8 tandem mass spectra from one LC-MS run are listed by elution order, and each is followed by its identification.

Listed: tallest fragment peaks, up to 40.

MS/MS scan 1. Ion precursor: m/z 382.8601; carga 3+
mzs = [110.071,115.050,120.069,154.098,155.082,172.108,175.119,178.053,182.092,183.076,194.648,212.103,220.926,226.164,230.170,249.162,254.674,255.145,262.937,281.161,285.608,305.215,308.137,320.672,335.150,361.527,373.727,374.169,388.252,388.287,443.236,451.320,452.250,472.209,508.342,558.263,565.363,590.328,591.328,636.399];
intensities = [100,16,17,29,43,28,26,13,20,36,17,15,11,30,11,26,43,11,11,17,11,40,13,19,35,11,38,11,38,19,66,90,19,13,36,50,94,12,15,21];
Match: (+304.21)-M(+15.99)HDGGGPR (98%)
Modified residues: a TMTpro tag on the N-terminus and oxidation on M1
Precursor mass error: +1.1 ppm
Cleavages seen: 4 of 7
Order taken from the database: G4-P7
Annotated peaks: 175.119: y1, 443.236: y5, 558.263: y6, 452.250: b1, 255.145: y2-NH3, 361.527: p-CH4SO+++, 212.103: int(GGP), 110.071: immonium H, 305.215: whole tag

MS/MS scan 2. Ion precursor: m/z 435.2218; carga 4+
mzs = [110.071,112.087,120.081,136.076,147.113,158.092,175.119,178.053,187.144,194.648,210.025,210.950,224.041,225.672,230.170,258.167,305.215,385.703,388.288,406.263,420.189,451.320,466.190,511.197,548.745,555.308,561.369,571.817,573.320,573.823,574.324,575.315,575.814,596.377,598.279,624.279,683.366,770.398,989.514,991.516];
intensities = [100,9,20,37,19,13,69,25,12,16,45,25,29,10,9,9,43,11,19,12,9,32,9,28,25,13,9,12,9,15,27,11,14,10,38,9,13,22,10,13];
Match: (+304.21)-THVSRC(+57.02)QVC(+57.02)MR (99%)
Modified residues: a TMTpro tag on the N-terminus, carbamidomethylation on C6 and carbamidomethylation on C9
Precursor mass error: +1.4 ppm
Cleavages seen: 5 of 10
Order taken from the database: S4-V8, C9-M10
Annotated peaks: 175.119: y1, 466.190: y3, 548.745: y8++, 598.279: y9++, 406.263: b1, 158.092: y1-NH3, 110.071: immonium H, 112.087: immonium R-NH3, 305.215: whole tag

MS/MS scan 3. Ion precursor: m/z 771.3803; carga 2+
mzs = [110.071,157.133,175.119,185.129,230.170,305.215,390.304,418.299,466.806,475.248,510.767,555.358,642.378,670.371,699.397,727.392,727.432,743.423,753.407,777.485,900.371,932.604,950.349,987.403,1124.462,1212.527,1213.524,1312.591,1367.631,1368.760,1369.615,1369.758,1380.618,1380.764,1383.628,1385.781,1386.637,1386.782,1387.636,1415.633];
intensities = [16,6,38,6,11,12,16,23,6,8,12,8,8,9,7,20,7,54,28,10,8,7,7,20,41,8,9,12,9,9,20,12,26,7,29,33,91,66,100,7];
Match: (+304.21)-IHSC(+57.02)FAMTDR (99%)
Modified residues: a TMTpro tag on the N-terminus and carbamidomethylation on C4
Precursor mass error: +0.6 ppm
Cleavages seen: 6 of 9
Order taken from the database: C4-F5, M7-D9
Annotated peaks: 175.119: y1, 900.371: y7, 987.403: y8, 1124.462: y9, 418.299: b1, 555.358: b2, 475.248: b5++, 510.767: b6++, 1367.631: b9, 390.304: a1, 110.071: immonium H, 305.215: whole tag

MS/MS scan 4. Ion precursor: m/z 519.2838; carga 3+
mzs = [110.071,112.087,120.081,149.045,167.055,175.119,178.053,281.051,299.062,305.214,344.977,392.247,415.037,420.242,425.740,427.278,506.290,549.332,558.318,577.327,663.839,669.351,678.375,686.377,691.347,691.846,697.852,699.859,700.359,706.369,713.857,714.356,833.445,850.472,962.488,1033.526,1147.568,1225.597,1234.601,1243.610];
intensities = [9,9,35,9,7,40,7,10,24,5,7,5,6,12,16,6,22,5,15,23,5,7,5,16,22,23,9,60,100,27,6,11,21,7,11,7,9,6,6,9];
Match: (+304.21)-SGQEFLVSSAAR (90%)
Modified residues: a TMTpro tag on the N-terminus
Precursor mass error: -2.0 ppm
Cleavages seen: 4 of 11
Order taken from the database: G2-Q3, F5-A11
Annotated peaks: 175.119: y1, 850.472: y8, 425.740: y8++, 392.247: b1, 577.327: b3, 706.369: b4, 686.377: y7-NH3, 833.445: y8-NH3, 962.488: y9-NH3, 1147.568: y11-NH3, 549.332: a3, 678.375: a4, 112.087: immonium R-NH3, 120.081: immonium F, 305.214: whole tag

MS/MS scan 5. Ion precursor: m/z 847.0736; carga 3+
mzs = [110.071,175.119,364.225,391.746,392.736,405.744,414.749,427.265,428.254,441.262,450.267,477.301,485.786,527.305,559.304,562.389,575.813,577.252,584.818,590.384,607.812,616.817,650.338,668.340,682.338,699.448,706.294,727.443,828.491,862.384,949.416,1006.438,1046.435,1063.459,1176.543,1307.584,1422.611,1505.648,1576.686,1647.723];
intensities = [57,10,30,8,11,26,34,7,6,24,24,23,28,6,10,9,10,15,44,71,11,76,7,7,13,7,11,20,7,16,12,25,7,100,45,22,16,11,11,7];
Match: (+304.21)-TAIHTAAM(+15.99)DMLGGSGVENQC(+57.02)R (99%)
Modified residues: a TMTpro tag on the N-terminus, oxidation on M8 and carbamidomethylation on C20
Precursor mass error: +1.6 ppm
Cleavages seen: 16 of 20
Order taken from the database: T1-A2, G15-V16, N18-C20
Annotated peaks: 175.119: y1, 577.252: y4, 706.294: y5, 862.384: y7, 949.416: y8, 1006.438: y9, 1063.459: y10, 1176.543: y11, 1307.584: y12, 1422.611: y13, 477.301: b2, 590.384: b3, 727.443: b4, 364.225: b4++, 828.491: b5, 414.749: b5++, 450.267: b6++, 485.786: b7++, 559.304: b8++, 616.817: b9++, 682.338: b10++, 1046.435: y10-NH3, 1505.648: y14-CH4SO, 1576.686: y15-CH4SO, 1647.723: y16-CH4SO, 405.744: b5-H2O++, 441.262: b6-H2O++, 607.812: b9-H2O++, 562.389: a3, 699.448: a4, 110.071: immonium H

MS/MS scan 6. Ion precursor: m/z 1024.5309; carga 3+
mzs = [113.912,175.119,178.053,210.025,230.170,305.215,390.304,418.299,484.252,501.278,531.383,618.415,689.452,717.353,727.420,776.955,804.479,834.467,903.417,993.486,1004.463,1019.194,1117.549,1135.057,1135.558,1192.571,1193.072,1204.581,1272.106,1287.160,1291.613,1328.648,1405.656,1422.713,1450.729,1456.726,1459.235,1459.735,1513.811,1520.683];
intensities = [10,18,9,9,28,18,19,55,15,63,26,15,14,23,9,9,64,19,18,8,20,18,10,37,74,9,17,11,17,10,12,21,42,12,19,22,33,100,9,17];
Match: (+304.21)-IISANGC(+57.02)K(+304.21)VDNSSLTGESEPQTR (90%)
Modified residues: a TMTpro tag on the N-terminus, carbamidomethylation on C7 and a TMTpro tag on K8
Precursor mass error: -4.6 ppm
Cleavages seen: 15 of 22
Order taken from the database: G6-V9, G16-E17, S18-E19, P20-T22
Annotated peaks: 175.119: y1, 501.278: y4, 717.353: y6, 903.417: y8, 1004.463: y9, 1117.549: y10, 1204.581: y11, 1291.613: y12, 1405.656: y13, 1520.683: y14, 1135.057: y18++, 418.299: b1, 531.383: b2, 618.415: b3, 689.452: b4, 484.252: y4-NH3, 390.304: a1, 305.215: whole tag, 1135.558: y18++ M+1

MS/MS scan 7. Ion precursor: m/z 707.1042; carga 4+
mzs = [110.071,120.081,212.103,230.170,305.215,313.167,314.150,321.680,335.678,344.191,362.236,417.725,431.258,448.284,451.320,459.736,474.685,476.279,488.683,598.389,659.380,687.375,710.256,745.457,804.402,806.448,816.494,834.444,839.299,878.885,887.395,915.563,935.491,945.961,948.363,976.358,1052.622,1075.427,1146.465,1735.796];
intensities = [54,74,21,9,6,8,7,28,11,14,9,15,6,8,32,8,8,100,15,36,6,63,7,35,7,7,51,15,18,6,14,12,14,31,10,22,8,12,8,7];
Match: (+304.21)-GNPNFTPGEHC(+57.02)EEHVAFFK(+304.21) (99%)
Modified residues: a TMTpro tag on the N-terminus, carbamidomethylation on C11 and a TMTpro tag on K19
Precursor mass error: -0.4 ppm
Cleavages seen: 12 of 18
Order taken from the database: P3-N4, P7-E9, H10-E13
Annotated peaks: 451.320: y1, 598.389: y2, 745.457: y3, 816.494: y4, 915.563: y5, 1052.622: y6, 804.402: y10++, 945.961: y13++, 362.236: b1, 476.279: b2, 687.375: b4, 834.444: b5, 935.491: b6, 887.395: b13++, 878.885: b13-NH3++, 448.284: a2, 659.380: a4, 806.448: a5, 212.103: int(NP), 710.256: int(PGEHC(+57.02)E), 110.071: immonium H, 120.081: immonium F, 305.215: whole tag

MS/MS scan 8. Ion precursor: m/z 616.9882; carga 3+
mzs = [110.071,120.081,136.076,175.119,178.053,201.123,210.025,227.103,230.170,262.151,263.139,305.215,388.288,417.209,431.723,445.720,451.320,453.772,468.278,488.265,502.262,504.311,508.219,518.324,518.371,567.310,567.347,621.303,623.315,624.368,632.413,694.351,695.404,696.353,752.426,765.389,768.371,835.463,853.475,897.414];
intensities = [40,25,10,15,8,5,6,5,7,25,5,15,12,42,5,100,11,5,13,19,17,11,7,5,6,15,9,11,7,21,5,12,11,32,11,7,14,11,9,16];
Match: (+304.21)-YVGAGTVEFIMDSR (99%)
Modified residues: a TMTpro tag on the N-terminus
Precursor mass error: +0.8 ppm
Cleavages seen: 12 of 13
Order taken from the database: M11-D12
Annotated peaks: 175.119: y1, 262.151: y2, 508.219: y4, 621.303: y5, 768.371: y6, 897.414: y7, 468.278: b1, 567.347: b2, 624.368: b3, 695.404: b4, 752.426: b5, 853.475: b6, 835.463: b6-H2O, 120.081: immonium F, 136.076: immonium Y, 305.215: whole tag

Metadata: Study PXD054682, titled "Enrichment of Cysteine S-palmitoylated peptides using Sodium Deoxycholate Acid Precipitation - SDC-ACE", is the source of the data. The study's record names Acyrthosiphon pisum and Mus musculus. The study introduces SDC-ACE, an enrichment method for S-palmitoylated peptides based on their co-precipitation with sodium deoxycholate under acidic conditions. It is applied to mouse brain, to six mouse tissues compared by TMTpro labelling, and to brains of diabetic db/db mice versus wild type. Recorded for this sample: material: tissue membrane protein fraction (pooled TMT mix of six tissues); tmt channels: kidney, heart, brain, liver, brown adipose tissue, white adipose tissue (2 replicates each), tissue mixture; extract: SDC-ACE enriched de-palmitoylated peptides; method: TMTpro labelling, high pH RP fractionation, Orbitrap Exploris 480, HCD; fraction: high pH fraction 05. Protease for the digest: trypsin. Peptides were fragmented with HCD.